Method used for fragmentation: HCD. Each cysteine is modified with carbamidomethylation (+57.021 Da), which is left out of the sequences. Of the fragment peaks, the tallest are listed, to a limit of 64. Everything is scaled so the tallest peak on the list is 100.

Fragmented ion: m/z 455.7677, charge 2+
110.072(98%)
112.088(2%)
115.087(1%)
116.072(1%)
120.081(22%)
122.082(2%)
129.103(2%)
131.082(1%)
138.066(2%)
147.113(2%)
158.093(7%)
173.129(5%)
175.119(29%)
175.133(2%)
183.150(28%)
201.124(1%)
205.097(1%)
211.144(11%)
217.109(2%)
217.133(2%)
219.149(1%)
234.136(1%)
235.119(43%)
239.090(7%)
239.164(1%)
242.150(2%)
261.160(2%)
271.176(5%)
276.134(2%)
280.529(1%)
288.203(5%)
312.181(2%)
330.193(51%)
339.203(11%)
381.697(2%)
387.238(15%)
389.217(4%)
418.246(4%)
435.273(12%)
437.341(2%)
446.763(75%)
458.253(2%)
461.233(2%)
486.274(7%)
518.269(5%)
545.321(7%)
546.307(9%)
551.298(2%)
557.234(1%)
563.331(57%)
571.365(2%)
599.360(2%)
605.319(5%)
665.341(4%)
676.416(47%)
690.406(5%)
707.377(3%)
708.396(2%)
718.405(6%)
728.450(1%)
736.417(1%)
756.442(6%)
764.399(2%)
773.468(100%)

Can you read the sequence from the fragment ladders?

With m/z 455.7677 and charge 2+, the precursor has a neutral mass of 909.521 Da.

y ions in order from the C-terminus, measured from water plus a proton (19.018):
y1 175.119: +156.101 = R
y2 288.203: +113.084 = L/I
y3 435.273: +147.070 = F
y4 563.331: +128.058 = Q
y5 676.416: +113.085 = L/I
y6 773.468: +97.052 = P
MH+ exceeds the last y ion by 137.06, corresponding to H

b ions read from the N-terminal end; the starting point is a proton (1.007):
b2 235.119: +234.112 = a gap that fits A + Y, or F + S, or H + P (order open)
b ion 736.417: +501.298 = a gap, left open
The gap from the last b ion to the whole peptide (MH+, less water) is 156.10, which corresponds to R

The peptide comes out as HPLQFLR, calculated mass 909.518 Da. Caveat: nothing in these steps tells L from I.

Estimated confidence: 0.99
Fragment matches: imm H 110.072; imm R-NH3 112.088; imm F 120.081; y1-NH3 158.093; y1 175.119; internal PL-CO 183.150; internal PL 211.144; b2-H2O 217.109; b2 235.119; internal LQ 242.150; internal FL 261.160; y2-NH3 271.176; internal QF 276.134; y2 288.203; b3-H2O 330.193; internal PLQ 339.203; y6++ 387.238; internal LQF 389.217; y3-NH3 418.246; y3 435.273; parent-H2O++ 446.763; b4-H2O 458.253; internal PLQF 486.274; y4-H2O 545.321; y4-NH3 546.307; y4 563.331; internal PLQFL 599.360; b5-H2O 605.319; y5 676.416; b6-H2O 718.405; b6 736.417; y6-NH3 756.442; y6 773.468